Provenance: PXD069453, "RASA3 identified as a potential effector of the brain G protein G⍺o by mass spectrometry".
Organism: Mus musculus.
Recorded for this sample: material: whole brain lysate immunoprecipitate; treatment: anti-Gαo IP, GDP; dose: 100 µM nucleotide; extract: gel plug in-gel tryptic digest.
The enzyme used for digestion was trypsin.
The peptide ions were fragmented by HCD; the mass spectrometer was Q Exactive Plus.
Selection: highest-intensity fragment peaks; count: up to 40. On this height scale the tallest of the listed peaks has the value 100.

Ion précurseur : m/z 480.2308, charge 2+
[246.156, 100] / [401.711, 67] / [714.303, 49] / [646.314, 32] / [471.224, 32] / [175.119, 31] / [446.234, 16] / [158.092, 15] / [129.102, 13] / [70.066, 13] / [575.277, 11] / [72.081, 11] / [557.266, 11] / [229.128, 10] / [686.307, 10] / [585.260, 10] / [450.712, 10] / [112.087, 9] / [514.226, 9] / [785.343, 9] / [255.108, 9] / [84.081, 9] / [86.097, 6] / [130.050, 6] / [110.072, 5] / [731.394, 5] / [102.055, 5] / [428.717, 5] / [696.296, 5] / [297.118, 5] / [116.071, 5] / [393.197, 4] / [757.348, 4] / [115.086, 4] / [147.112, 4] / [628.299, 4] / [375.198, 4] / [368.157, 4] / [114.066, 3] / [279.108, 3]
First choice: (ac)-DRAEAEAR
Chance of being right: 0.90
Modified residues: acetylation on the N-terminus | Elemental formula: C37H62N14O16 | Monoisotopic mass: 958.4468 Da | Precursor error: +0.2 ppm | Backbone bonds with an ion: 7 of 7 | Observed mass: 958.447 Da | Residues whose order the peaks leave open: none
Peak labels:
- y1, 175.12
- y2, 246.16
- y3, 375.20
- y4, 446.23
- y5, 575.28
- y6, 646.31
- y7++, 401.71
- b4, 514.23
- b5, 585.26
- b6, 714.30
- b7, 785.34
- y1-NH3, 158.09
- y2-NH3, 229.13
- y5-H2O, 557.27
- y6-H2O, 628.30
- y7-NH3++, 393.20
- b2-NH3, 297.12
- b3-NH3, 368.16
- b6-H2O, 696.30
- a1, 130.05
- a6, 686.31
- a7, 757.35
- parent-H2O++, 471.22
- immonium E, 102.06
- immonium R-NH3, 112.09